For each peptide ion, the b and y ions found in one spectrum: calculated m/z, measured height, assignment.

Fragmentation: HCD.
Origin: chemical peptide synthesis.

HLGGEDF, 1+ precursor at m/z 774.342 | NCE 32
166.086=20 [y1]  251.150=999 [b2]  281.113=60 [y2]  308.172=60 [b3]  365.193=70 [b4]
494.236=140 [b5]  524.199=20 [y5]  609.263=170 [b6]  637.283=70 [y6]

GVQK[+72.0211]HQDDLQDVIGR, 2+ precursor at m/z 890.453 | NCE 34
157.097=123 [b2]  175.119=249 [y1]  232.140=332 [y2]  285.156=317 [b3]  345.224=199 [y3]
444.293=445 [y4]  485.272=169 [b4]  559.320=196 [y5]  622.331=236 [b5]  648.321=399 [y11++]
687.378=187 [y6]  748.379=167 [y12++]  750.389=125 [b6]  800.462=460 [y7]  803.397=205 [b14++]
865.416=127 [b7]  915.489=481 [y8]  980.443=140 [b8]  1030.516=504 [y9]  1158.575=814 [y10]
1295.634=999 [y11]  1336.613=83 [b11]  1435.681=106 [b12]  1495.750=231 [y12]  1548.765=59 [b13]

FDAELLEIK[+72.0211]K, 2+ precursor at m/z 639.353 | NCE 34
147.113=300 [y1]  263.103=999 [b2]  334.140=370 [b3]  347.229=745 [y2]  460.313=347 [y3]
463.182=168 [b4]  576.266=54 [b5]  589.356=403 [y4]  702.440=573 [y5]  815.524=528 [y6]
944.566=202 [y7]  1015.603=436 [y8]  1130.630=239 [y9]

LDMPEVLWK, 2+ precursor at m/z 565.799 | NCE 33
147.113=118 [y1]  229.118=682 [b2]  333.192=334 [y2]  360.159=17 [b3]  386.224=289 [y6++]
446.276=215 [y3]  451.744=41 [y7++]  457.212=65 [b4]  545.345=171 [y4]  674.387=124 [y5]
685.323=51 [b6]  771.440=999 [y6]  902.480=279 [y7]  1017.507=259 [y8]

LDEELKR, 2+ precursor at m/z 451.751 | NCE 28
175.119=190 [y1]  229.118=440 [b2]  273.174=20 [y4++]  303.214=120 [y2]  337.695=460 [y5++]
358.161=90 [b3]  395.209=649 [y6++]  416.298=240 [y3]  487.203=90 [b4]  545.341=330 [y4]
600.288=30 [b5]  674.383=859 [y5]  789.410=999 [y6]

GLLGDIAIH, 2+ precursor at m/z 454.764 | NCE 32
156.077=999 [y1]  171.113=470 [b2]  269.161=410 [y2]  284.197=60 [b3]  340.198=240 [y3]
369.711=40 [y7++]  453.282=200 [y4]  568.309=150 [y5]  625.330=799 [y6]  738.414=330 [y7]

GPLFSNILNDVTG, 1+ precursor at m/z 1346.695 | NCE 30
155.081=166 [b2]  268.166=645 [b3]  415.234=479 [b4]  616.309=416 [b6]  729.393=999 [b7]
842.477=687 [b8]  956.520=187 [b9]  1071.547=458 [b10]  1170.615=333 [b11]

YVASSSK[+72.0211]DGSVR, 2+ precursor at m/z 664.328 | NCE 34
175.119=321 [y1]  263.139=329 [b2]  274.187=27 [y2]  334.176=42 [b3]  367.196=19 [y6++]
410.712=32 [y7++]  418.241=236 [y4]  533.262=143 [y10++]  533.268=143 [y5]  733.384=86 [y6]
820.416=175 [y7]  907.448=245 [y8]  994.480=462 [y9]  1065.517=999 [y10]  1153.537=35 [b11]
1164.585=75 [y11]

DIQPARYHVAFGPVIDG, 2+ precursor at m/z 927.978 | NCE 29
229.118=260 [b2]  304.150=150 [y3]  357.177=150 [b3]  491.249=410 [b8++]  500.271=360 [y5]
540.783=410 [b9++]  557.293=230 [y6]  576.301=609 [b10++]  649.836=310 [b11++]  678.346=749 [b12++]
681.368=90 [b6]  704.361=150 [y7]  726.873=320 [b13++]  749.894=170 [y14++]  775.398=110 [y8]
776.407=999 [b14++]  813.923=80 [y15++]  832.949=310 [b15++]  844.431=90 [b7]  870.465=60 [y16++]
874.467=30 [y9]  890.462=350 [b16++]  981.490=260 [b8]  1011.526=40 [y10]  1080.558=440 [b9]
1151.596=420 [b10]  1298.664=330 [b11]  1355.686=230 [b12]  1498.780=50 [y14]

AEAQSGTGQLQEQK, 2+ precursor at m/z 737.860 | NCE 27
147.113=140 [y1]  201.087=589 [b2]  272.124=250 [b3]  275.171=160 [y2]  400.183=200 [b4]
404.214=220 [y3]  487.215=160 [b5]  532.273=270 [y4]  538.273=30 [y10++]  544.236=40 [b6]
602.302=190 [y11++]  637.820=320 [y12++]  645.357=220 [y5]  702.342=40 [y13++]  773.415=80 [y6]
830.437=430 [y7]  931.484=230 [y8]  943.448=70 [b10]  988.506=649 [y9]  1071.506=50 [b11]
1075.538=999 [y10]  1200.549=30 [b12]  1203.596=90 [y11]  1274.634=110 [y12]  1328.608=30 [b13]

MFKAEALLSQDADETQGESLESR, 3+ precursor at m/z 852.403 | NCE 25
262.151=210 [y2]  279.116=70 [b2]  391.194=190 [y3]  452.752=60 [b8++]  503.744=100 [y9++]
504.278=130 [y4]  591.310=340 [y5]  607.291=100 [b5]  617.810=110 [b11++]  678.328=110 [b6]
710.842=100 [b13++]  718.810=80 [y13++]  720.352=160 [y6]  775.364=80 [b14++]  777.374=999 [y7]
782.840=60 [y14++]  791.412=330 [b7]  826.356=230 [y15++]  882.898=100 [y16++]  889.917=110 [b16++]
904.496=529 [b8]  905.432=470 [y8]  918.428=90 [b17++]  939.440=70 [y17++]  982.949=70 [b18++]
991.528=140 [b9]  1006.480=420 [y9]  1135.523=140 [y10]  1147.528=60 [b21++]  1250.550=250 [y11]
1305.651=100 [b12]  1321.587=120 [y12]  1436.614=160 [y13]  1549.720=70 [b14]

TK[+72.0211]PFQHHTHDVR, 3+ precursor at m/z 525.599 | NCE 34
175.119=100 [y1]  274.187=999 [y2]  302.171=188 [b2]  389.214=32 [y3]  451.223=74 [y7++]
526.273=88 [y4]  588.786=134 [y9++]  627.321=211 [y5]  637.313=551 [y10++]  764.380=317 [y6]
901.439=196 [y7]  1029.497=70 [y8]

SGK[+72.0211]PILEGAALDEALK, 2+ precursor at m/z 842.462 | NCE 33
145.061=83 [b2]  147.113=363 [y1]  260.197=122 [y2]  331.234=150 [y3]  345.177=999 [b3]
442.230=89 [b4]  460.277=94 [y4]  555.314=207 [b5]  575.304=90 [y5]  688.388=80 [y6]
759.425=175 [y7]  830.462=89 [y8]  887.483=350 [y9]  1016.526=294 [y10]  1129.610=429 [y11]
1339.747=791 [y13]

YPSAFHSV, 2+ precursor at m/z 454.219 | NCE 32
118.086=50 [y1]  205.118=200 [y2]  261.123=160 [b2]  324.161=210 [y6++]  342.177=500 [y3]
348.155=30 [b3]  352.164=60 [b6++]  372.687=999 [y7++]  395.680=20 [b7++]  419.193=10 [b4]
489.246=140 [y4]  560.283=200 [y5]  566.261=50 [b5]  647.315=759 [y6]  703.320=30 [b6]
744.367=390 [y7]